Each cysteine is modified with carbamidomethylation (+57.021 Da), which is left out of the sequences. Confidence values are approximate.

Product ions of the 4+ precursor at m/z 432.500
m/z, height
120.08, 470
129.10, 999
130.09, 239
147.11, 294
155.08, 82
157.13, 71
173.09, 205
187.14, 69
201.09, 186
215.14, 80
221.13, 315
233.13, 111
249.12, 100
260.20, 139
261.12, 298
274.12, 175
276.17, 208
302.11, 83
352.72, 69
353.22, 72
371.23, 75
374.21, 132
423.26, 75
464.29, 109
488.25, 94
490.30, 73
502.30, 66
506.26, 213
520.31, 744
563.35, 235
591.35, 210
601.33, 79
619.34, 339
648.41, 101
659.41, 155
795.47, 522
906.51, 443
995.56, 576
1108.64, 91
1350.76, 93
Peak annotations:
  129.10 y1-H2O
  520.31 y4
  995.56 y8
  795.47 y6
  120.08 imm(F)
  906.51 y7-H2O
  619.34 b5
  221.13 a2
  261.12 PY internal
  147.11 y1
  130.09 y1-NH3
  506.26 b4
  591.35 a5
  276.17 FK internal
  173.09 AE-CO internal
  201.09 AE internal
  260.20 y2
  374.21 PYI internal
  233.13 PY-CO internal
  648.41 y5
  249.12 b2
  488.25 b4-H2O
  1350.76 y11
  1108.64 y9
  601.33 b5-H2O
  371.23 KEL internal
  423.26 y3
  353.22 KEL-H2O internal
  502.30 y4-H2O
Candidate sequences:
1) TFKELLAEFKPYIK: almost certain, 99%
Mods: none | Calculated mass: 1725.9705 Da | Bonds covered: 11 of 13 | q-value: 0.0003 | Species: Nematostella vectensis | Neutral mass: 1725.971 Da

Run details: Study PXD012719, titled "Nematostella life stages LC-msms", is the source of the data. Species of origin: Nematostella vectensis. Peptides were produced with trypsin as the protease. Acquired on Q Exactive. The peak lists were processed by MaxQuant, which moves fragments of known charge to their 1+ m/z.